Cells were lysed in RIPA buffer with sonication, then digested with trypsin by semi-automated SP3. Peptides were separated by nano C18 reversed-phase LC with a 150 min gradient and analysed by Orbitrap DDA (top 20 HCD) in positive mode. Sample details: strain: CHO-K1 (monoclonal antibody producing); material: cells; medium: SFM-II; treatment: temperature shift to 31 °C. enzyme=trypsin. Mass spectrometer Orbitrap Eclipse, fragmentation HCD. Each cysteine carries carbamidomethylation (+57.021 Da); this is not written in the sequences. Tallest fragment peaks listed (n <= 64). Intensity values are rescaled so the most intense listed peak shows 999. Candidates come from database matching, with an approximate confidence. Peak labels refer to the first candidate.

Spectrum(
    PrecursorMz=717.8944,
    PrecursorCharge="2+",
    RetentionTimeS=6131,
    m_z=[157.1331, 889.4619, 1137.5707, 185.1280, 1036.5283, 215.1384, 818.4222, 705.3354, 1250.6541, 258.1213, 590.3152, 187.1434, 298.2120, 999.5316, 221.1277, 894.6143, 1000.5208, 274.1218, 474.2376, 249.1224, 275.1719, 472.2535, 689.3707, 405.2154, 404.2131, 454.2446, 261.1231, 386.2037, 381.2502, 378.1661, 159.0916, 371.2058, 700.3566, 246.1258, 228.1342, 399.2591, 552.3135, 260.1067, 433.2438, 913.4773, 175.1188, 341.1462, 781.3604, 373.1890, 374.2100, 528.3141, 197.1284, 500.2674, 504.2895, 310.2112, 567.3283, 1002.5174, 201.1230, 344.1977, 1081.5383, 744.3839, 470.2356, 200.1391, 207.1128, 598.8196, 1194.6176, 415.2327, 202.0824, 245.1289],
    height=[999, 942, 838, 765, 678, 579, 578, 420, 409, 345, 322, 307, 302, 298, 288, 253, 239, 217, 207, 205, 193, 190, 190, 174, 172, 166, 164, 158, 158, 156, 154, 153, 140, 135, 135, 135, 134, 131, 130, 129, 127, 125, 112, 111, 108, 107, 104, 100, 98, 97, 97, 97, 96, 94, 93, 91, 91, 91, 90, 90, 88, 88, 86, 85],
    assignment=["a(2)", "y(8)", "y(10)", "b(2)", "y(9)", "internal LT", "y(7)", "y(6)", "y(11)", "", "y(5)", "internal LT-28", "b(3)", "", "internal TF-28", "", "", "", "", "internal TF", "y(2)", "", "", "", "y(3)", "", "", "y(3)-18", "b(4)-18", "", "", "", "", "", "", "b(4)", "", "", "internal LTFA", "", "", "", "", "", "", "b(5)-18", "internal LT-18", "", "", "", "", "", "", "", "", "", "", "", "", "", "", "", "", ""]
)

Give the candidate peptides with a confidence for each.
- AILTFALDSVEQK | 0.99

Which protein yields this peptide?
Exosome complex component RRP46 (Exosc5, A0A8C2MBR6), residues 179 to 191 (other genes whose proteins hold it: 1).